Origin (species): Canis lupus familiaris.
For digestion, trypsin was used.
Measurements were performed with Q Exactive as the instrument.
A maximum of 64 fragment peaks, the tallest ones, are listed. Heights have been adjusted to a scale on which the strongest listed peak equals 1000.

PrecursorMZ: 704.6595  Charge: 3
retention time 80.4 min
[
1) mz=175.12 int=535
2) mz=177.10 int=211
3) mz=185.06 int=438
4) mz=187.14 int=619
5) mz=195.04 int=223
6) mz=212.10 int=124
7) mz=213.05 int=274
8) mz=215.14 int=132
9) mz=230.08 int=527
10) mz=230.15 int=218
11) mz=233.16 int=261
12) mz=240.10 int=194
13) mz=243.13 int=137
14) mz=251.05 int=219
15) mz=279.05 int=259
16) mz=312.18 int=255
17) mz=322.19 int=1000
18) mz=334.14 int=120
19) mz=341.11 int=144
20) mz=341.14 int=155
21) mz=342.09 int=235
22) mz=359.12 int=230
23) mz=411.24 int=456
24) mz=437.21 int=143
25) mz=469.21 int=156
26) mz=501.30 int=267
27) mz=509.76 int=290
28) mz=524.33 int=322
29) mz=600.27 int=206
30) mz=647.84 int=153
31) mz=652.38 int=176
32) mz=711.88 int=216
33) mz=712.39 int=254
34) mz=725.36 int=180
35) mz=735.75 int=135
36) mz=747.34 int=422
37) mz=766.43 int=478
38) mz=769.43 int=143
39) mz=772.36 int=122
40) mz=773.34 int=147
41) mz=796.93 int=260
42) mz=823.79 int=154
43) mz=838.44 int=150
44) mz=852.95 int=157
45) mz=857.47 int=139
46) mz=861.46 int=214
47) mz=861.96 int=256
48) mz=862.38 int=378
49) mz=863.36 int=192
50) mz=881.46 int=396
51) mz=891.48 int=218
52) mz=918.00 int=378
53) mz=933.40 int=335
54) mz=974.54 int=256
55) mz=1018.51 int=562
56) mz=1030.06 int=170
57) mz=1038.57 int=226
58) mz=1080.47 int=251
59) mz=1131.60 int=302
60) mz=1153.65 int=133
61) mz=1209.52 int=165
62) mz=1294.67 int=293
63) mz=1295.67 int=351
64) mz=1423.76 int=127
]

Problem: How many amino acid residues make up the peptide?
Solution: A total of 18 residues.

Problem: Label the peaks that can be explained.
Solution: 175.12 y1 +R, 322.19 y2 +F, 437.21 y3 +D, 600.27 y4 +Y, 747.34 y5 +F, 862.38 y6 +D, 933.40 y7 +A, 1080.47 y8 +F, 1209.52 y9 +E, 772.36 b8-H2O, 773.34 b8-NH3, 233.16 a2, 334.14 internal FAD

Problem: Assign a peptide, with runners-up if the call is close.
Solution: LFTDGNAALEFADFYDFR
Reliability: confident